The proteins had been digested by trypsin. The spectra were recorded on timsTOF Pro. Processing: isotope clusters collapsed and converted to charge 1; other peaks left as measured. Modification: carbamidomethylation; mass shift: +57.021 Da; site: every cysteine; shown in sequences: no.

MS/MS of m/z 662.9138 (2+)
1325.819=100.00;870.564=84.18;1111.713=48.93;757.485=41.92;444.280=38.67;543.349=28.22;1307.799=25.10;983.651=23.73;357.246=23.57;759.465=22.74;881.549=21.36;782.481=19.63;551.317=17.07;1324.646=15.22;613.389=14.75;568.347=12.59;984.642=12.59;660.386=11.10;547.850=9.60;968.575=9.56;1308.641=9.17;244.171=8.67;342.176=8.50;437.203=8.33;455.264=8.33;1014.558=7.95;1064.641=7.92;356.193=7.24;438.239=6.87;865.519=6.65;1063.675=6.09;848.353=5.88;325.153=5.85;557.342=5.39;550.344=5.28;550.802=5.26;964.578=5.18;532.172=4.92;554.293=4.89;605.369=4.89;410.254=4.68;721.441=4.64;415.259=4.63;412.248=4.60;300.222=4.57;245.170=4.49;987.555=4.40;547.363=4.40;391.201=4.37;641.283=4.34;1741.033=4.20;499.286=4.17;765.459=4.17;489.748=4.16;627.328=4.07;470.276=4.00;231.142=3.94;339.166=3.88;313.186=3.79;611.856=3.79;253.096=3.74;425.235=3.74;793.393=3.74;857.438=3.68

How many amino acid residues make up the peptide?
The peptide is 11 residues long.

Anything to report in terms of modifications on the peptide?
Affirmative: hydroxyisobutyrylation on K6.

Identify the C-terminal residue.
It is lysine (K).

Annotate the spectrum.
[(357.246, "y3"), (444.280, "y4"), (543.349, "y5"), (757.485, "y6"), (870.564, "y7"), (983.651, "y8"), (1111.713, "y9"), (613.389, "y10^2+"), (342.176, "b3"), (455.264, "b4"), (568.347, "b5"), (782.481, "b6"), (881.549, "b7"), (968.575, "b8"), (547.363, "y9-H2O^2+"), (547.850, "y9-NH3^2+"), (325.153, "b3-NH3"), (438.239, "b4-NH3"), (550.344, "b5-H2O"), (551.317, "b5-NH3"), (765.459, "b6-NH3"), (1064.641, "b9-NH3"), (356.193, "internal-NQL")]

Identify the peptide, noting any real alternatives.
1) VNQLLK[hydroxyisobutyryl]VSLPK: 90%